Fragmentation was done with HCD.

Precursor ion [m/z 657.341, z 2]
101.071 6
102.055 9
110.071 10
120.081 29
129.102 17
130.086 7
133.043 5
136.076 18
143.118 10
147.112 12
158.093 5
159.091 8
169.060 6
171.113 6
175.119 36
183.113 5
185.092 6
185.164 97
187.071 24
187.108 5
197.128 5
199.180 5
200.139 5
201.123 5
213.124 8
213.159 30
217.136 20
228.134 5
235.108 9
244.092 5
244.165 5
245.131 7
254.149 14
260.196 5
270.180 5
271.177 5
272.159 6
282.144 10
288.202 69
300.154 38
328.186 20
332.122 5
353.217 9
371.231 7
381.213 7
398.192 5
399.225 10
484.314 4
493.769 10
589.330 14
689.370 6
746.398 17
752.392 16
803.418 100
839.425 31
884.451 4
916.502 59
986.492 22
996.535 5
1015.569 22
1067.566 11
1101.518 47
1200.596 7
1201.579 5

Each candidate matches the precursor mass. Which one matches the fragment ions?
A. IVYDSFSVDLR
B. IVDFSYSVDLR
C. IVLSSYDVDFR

B; IVDFSYSVDLR.

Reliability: very high
Explained peaks: 185.164 a2, 288.202 y2, 1101.518 y9, 175.119 y1, 839.425 y7, 213.159 b2, 120.081 imm. F, 986.492 y8, 328.186 b3, 136.076 imm. Y, 752.392 y6, 589.330 y5, 235.108 int. FS, 1200.596 y10, 158.093 y1-NH3, 271.177 y2-NH3, 187.108 int. SV